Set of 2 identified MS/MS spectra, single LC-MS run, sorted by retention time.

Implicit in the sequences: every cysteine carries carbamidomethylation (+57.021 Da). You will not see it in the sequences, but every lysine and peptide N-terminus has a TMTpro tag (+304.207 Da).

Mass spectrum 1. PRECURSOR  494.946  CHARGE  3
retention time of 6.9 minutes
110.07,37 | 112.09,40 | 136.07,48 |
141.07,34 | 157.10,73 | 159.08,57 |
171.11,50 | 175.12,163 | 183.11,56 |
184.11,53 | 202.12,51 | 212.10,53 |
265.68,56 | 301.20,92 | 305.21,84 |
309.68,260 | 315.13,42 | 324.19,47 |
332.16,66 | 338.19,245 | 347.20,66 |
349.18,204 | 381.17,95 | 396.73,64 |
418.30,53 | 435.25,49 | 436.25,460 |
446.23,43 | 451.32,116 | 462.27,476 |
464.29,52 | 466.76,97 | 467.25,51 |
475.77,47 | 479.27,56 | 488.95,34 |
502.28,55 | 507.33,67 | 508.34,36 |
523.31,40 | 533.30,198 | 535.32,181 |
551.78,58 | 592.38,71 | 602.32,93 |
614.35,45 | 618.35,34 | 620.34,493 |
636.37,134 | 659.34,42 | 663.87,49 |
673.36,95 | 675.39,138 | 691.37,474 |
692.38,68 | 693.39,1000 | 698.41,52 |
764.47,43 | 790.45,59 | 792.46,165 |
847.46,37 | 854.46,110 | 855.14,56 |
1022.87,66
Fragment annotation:
ion	m/z
immonium R-NH3	112.09
internal-TG-H2O	141.07
internal-GV	157.10
internal-TG	159.08
internal-VA	171.11
y1	175.12
tag ion	305.21
y3-NH3	332.16
y3	349.18
b1	436.25
y4	462.27
precursor-H2O^3+	488.95
a2	507.33
y5	533.30
b2	535.32
y6-H2O	602.32
b3-H2O	618.35
y6	620.34
b3	636.37
y7-H2O	673.36
b4-H2O	675.39
y7	691.37
b4	693.39
y8	790.45
b5	792.46
y9	847.46
Candidate: MVTGVASALSSR
Confidence in the match: 99%
Could also be: none in contention
PTMs: only the fixed ones; Explained intensity: 65%; Backbone bonds with an ion: 10 of 11

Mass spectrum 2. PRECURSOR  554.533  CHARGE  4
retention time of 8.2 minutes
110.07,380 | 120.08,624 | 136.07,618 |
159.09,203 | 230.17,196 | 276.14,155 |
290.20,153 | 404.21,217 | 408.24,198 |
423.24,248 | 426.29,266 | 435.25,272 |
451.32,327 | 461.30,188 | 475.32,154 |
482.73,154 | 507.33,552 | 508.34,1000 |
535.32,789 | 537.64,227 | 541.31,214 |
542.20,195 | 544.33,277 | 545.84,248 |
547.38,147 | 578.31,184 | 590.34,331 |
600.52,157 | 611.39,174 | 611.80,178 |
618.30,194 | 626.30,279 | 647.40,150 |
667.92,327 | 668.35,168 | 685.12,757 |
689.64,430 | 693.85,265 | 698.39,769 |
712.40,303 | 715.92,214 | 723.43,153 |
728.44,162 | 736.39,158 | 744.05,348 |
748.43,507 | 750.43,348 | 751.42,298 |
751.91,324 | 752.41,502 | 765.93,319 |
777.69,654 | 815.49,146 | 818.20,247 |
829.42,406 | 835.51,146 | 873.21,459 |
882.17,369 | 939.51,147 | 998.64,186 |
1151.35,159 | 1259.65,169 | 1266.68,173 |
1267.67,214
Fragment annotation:
ion	m/z
immonium H	110.07
immonium F	120.08
immonium Y	136.07
y5-H2O^2+	408.24
y1	451.32
a2	507.33
y2	508.34
b2	535.32
y8-NH3^2+	611.80
y9^2+	693.85
b3	698.39
y4-H2O	728.44
b4	829.42
Candidate: MVYMFQYDSTHGK
Confidence in the match: 90%
Could also be: none in contention
PTMs: only the fixed ones; Explained intensity: 32%; Backbone bonds with an ion: 5 of 12

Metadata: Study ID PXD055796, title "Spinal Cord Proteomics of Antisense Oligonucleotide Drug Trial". The sample was obtained from Homo sapiens. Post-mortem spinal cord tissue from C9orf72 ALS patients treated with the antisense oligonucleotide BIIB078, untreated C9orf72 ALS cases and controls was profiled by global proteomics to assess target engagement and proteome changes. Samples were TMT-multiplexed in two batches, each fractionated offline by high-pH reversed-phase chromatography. Sample conditions: run type: fraction series; material: spinal cord tissue; extract: high-pH reversed-phase peptide fraction; fraction: 23. Enzymatic digestion was performed using trypsin. Instrument and fragmentation method: Orbitrap Astral, HCD.